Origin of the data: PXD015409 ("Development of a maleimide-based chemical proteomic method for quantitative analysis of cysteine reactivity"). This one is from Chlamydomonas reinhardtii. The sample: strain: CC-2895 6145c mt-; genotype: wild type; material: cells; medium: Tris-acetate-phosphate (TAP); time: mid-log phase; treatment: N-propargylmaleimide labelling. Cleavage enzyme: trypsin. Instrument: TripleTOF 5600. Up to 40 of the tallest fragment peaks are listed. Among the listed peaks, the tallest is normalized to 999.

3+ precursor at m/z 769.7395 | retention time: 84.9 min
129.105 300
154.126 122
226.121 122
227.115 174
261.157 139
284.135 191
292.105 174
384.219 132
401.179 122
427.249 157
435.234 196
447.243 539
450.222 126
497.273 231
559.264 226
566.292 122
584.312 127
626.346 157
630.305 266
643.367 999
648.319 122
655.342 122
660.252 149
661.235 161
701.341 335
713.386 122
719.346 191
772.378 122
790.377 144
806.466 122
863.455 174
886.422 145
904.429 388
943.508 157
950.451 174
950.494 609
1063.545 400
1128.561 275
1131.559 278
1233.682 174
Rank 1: SGM(+15.99)ATLAAANVAGILSGYPVWNK (confidence 0.90)
Molecular formula: C103H163N27O31S; Calculated mass: 2306.1729 Da; Precursor mass error: +10.3 ppm; Cleavages seen: 13 of 22; Stretches of unproven order: S1-M3, A4-A7, V11-A12, G17-Y18, P19-V20, N22-K23
Assignments:
- y2, 261.157
- y3, 447.243
- y5, 643.367
- y7, 863.455
- y8, 950.494
- y9, 1063.545
- y11, 1233.682
- b3, 292.105
- b7, 648.319
- b8, 719.346
- b9, 790.377
- b10, 904.429
- b13, 1131.559
- y1-H2O, 129.105
- y5-NH3, 626.346
- b6-H2O, 559.264
- b7-CH4SO, 584.312
- b7-H2O, 630.305
- b8-H2O, 701.341
- b9-H2O, 772.378
- b10-H2O, 886.422